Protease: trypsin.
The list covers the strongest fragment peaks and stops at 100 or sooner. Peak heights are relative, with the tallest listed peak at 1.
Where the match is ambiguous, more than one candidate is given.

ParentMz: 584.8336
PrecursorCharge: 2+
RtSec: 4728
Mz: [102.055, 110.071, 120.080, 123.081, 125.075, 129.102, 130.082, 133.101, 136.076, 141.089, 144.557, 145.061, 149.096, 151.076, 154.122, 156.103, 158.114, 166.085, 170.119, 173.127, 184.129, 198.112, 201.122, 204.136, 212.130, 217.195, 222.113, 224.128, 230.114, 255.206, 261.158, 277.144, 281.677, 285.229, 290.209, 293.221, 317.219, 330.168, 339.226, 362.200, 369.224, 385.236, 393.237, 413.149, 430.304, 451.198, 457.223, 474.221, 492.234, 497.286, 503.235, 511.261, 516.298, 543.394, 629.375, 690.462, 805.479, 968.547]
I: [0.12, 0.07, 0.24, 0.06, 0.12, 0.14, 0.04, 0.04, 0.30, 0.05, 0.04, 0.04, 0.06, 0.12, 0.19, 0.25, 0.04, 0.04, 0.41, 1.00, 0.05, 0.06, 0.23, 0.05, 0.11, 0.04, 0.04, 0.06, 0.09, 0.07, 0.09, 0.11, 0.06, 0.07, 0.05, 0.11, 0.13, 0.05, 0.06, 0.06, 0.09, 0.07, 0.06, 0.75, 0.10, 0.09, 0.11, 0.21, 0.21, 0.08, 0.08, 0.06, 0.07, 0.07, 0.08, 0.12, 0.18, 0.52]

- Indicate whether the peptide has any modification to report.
  No, none to report.

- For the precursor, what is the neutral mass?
  Subtract 1.00728 from the m/z and multiply the result by 2: 1167.653 Da.

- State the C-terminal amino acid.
  Lysine, K.

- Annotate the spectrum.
  - 317.219: y3
- 430.304: y4
- 543.394: y5
- 690.462: y6
- 805.479: y7
- 968.547: y8
- 201.122: b2
- 129.102: y1-H2O
- 173.127: a2
- 120.080: immonium F
- 136.076: immonium Y

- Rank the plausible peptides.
  SIYDFILGLK [high]

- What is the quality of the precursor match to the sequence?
  That is an error of -1.1 ppm, since the calculated m/z is 584.8343.

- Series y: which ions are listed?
  y3, y4, y5, y6, y7 and y8.